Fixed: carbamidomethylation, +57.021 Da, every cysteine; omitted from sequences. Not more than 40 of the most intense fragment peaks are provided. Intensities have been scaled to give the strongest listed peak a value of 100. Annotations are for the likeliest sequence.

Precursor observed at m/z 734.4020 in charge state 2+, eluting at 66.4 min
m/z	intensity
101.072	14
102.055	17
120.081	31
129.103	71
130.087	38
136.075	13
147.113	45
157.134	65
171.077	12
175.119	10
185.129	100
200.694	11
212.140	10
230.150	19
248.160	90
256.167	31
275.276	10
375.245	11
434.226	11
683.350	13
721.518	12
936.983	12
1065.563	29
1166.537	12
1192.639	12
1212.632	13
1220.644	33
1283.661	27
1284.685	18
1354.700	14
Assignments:
147.113: y1
248.160: y2
434.226: y4
1065.563: y9
1212.632: y10
1283.661: y11
1354.700: y12
185.129: b2
256.167: b3
1220.644: b11
129.103: y1-H2O
130.087: y1-NH3
230.150: y2-H2O
157.134: a2
102.055: imm E
120.081: imm F
Candidate peptides:
1) IAAFNIRTFGETK (99%)
Elemental formula: C67H106N18O19
Theoretical neutral mass: 1466.7882 Da
Explained intensity: 79%
Measured neutral mass: 1466.789 Da

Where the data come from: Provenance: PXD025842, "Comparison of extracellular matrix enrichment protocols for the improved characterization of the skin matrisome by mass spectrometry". This sample is of Mus musculus origin. Conditions of this sample: material: back skin; extract: enzymatic decellularization (phospholipase A2). The sample was digested using trypsin. Spectrometer: Q Exactive HF.